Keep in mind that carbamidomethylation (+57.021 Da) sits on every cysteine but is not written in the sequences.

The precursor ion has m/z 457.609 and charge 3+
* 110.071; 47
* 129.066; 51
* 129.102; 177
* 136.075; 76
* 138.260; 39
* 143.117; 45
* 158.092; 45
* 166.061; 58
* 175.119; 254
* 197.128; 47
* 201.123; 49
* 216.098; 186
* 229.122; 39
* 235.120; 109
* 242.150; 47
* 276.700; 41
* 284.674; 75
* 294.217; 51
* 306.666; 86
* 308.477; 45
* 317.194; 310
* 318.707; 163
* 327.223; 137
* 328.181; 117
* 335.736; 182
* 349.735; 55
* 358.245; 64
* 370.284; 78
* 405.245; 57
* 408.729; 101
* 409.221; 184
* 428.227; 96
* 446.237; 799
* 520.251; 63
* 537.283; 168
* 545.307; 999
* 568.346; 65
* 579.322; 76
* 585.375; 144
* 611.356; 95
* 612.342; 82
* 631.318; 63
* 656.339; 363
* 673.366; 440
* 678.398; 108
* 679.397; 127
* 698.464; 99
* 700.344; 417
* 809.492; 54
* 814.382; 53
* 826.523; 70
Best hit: KKLSQLQVEAAR 99%
PTMs: none; Molecular formula: C59H107N19O18; Monoisotopic mass: 1369.8041 Da; Bond coverage: 8 of 11; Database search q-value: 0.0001; Species: Homo sapiens; Residues the ladder does not order: S4-Q5
Peak annotations: 545.307 [y5+]; 446.237 [y4+]; 673.366 [y6+]; 656.339 [y6-NH3+]; 317.194 [y3+]; 175.119 [y1+]; 216.098 [SQ internal]; 129.102 [b2++]; 585.375 [b5+]; 328.181 [y6-H2O++]; 698.464 [b6+]; 428.227 [y4-H2O+]; 370.284 [b3+]; 284.674 [b5-NH3++]; 826.523 [b7+]; 568.346 [b5-NH3+]; 405.245 [b7-NH3++]; 349.735 [b6++]; 809.492 [b7-NH3+]; 201.123 [LS internal]; 242.150 [QL internal]; 158.092 [y1-NH3+]

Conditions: The biological source of the sample is Homo sapiens. Conditions of this sample: strain: HAP1; material: cells; genotype: ADO knockout, transfected with JUNB-FLAG plasmid; health: chronic myelogenous leukemia derived cell line; treatment: non-targeting control siRNA; dose: 25 nM siRNA; medium: IMDM; extract: JUNB-FLAG immunoprecipitation (Flag-Trap), Arg-C digest. Mass spectrometer: Orbitrap Eclipse. Fragmentation method: HCD.